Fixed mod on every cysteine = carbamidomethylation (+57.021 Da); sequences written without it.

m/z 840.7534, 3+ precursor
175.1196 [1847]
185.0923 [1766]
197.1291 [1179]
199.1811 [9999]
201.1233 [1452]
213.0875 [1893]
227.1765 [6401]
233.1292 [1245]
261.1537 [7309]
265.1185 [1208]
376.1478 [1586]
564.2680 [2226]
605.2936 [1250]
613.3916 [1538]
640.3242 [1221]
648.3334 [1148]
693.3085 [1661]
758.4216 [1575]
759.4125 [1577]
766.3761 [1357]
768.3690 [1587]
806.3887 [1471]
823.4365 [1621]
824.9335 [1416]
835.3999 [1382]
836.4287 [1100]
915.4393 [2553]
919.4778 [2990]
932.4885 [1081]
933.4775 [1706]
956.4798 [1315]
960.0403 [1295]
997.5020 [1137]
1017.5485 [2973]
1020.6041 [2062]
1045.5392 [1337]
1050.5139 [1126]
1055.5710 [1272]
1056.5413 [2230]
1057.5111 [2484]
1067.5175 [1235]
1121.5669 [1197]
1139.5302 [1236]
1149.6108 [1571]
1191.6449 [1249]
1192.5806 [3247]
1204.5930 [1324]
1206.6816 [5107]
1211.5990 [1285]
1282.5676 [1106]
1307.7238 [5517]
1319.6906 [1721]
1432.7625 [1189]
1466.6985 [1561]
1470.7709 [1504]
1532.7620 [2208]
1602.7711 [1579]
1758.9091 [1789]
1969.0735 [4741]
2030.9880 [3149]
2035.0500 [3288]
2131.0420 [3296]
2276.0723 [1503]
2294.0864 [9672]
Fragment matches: 261.15 -> y2, 564.27 -> y5, 693.31 -> y6, 806.39 -> y7, 919.48 -> y8, 1056.54 -> y9, 1532.76 -> y13, 835.40 -> y14++, 915.44 -> y15++, 2131.04 -> y18, 2294.09 -> y19, 227.18 -> b2, 1057.51 -> y18-NH3++, 2276.07 -> y19-H2O, 1121.57 -> b19-H2O++, 199.18 -> a2, 201.12 -> int. SL, 265.12 -> int. YT
Plausible peptides:
- ILYTSLCHTDLFHLLESTDNK: 0.99
Elemental formula: C112H174N28O36S
Calculated monoisotopic mass: 2519.2366 Da
Bond coverage: 11 of 20
Source protein: Alcohol dehydrogenase 8b isoform X1 (adh8b, A0AC58H0Q9)
Position in protein: 41-61
Order not shown by the fragments: T4-L6, T9-F12, S17-D19, N20-K21

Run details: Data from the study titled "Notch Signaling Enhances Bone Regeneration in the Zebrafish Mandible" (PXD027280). The sample analysed here came from Danio rerio. Conditions of this sample: material: regenerating mandible tissue. Enzyme used for proteolysis: trypsin. Instrument of acquisition: Q Exactive HF. Where isotope peaks gave a fragment's charge, it was converted to its singly charged m/z.